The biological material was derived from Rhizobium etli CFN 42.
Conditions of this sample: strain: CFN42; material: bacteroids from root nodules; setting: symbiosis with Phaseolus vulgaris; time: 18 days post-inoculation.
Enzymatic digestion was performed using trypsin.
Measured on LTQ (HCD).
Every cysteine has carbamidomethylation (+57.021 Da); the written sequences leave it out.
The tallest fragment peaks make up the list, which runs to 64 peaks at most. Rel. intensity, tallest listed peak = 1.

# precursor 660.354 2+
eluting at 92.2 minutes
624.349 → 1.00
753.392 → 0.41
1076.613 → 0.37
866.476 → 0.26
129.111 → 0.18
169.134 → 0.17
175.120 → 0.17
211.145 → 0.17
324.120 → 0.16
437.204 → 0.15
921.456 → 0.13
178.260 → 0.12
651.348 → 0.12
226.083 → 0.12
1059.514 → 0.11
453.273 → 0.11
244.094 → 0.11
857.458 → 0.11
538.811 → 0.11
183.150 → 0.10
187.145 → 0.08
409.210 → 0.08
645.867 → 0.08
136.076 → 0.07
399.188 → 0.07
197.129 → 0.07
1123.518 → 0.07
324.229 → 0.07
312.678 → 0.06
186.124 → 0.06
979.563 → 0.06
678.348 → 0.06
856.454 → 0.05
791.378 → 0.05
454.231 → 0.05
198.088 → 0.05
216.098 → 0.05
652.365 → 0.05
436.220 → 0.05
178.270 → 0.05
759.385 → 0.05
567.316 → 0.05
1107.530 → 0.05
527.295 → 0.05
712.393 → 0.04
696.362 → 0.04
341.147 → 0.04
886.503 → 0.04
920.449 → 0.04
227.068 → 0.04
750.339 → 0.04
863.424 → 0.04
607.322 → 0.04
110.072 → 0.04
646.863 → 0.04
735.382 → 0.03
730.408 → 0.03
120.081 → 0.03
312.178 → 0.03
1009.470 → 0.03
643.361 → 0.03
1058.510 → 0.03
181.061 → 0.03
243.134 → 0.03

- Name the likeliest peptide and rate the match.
  QDPLIEPPSPAR - 99%

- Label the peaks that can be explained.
  y1 175.120; int(PL-28) 183.150; int(PL) 211.145; a2 216.098; b2-18 226.083; b2-17 227.068; int(IE) 243.134; b2 244.094; y6^2 312.678; b3-17 324.120; int(PLI) 324.229; b3 341.147; b4-18 436.220; b4-17 437.204; int(PLIE) 453.273; b4 454.231; y5 527.295; y10^2 538.811; b5 567.316; y6-17 607.322; y6 624.349; p-18^2 651.348; b6-18 678.348; b6 696.362; y7-18 735.382; y7 753.392; y8 866.476; y9 979.563; y10 1076.613